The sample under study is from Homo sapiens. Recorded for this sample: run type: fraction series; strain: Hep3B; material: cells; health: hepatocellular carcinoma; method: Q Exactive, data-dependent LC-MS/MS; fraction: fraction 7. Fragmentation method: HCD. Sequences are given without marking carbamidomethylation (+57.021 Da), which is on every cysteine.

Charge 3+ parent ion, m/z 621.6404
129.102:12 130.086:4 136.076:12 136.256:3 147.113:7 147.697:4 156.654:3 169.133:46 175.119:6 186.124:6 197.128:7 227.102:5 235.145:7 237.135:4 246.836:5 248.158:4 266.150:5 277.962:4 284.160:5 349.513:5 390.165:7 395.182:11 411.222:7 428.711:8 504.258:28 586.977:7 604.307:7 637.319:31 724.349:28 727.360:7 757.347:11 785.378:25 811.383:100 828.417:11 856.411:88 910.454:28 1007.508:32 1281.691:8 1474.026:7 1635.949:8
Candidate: WAHVYAGAPVSSPEYTK, 99%
Modified residues: none
Formula: C87H123N21O25
Calculated monoisotopic mass: 1861.8999 Da
Mass error: -0.3 ppm
Cleavages seen: 10 of 16
From protein: Ubiquitin-conjugating enzyme E2 K (UBE2K, P61086)
Species: Homo sapiens
Precursor neutral mass: 1861.899 Da
Ion assignments: 129.102 -> y1-18; 130.086 -> y1-17; 136.076 -> imm(Y); 147.113 -> y1; 169.133 -> internal PV-28; 197.128 -> internal PV; 227.102 -> internal PE; 237.135 -> internal HV; 248.158 -> y2; 266.150 -> internal PVS-18; 284.160 -> internal PVS; 390.165 -> internal PEY; 395.182 -> b3; 411.222 -> y3; 428.711 -> b8^2; 504.258 -> y9^2; 637.319 -> y5; 724.349 -> y6; 785.378 -> b7; 811.383 -> y7; 828.417 -> a8; 856.411 -> b8; 910.454 -> y8; 1007.508 -> y9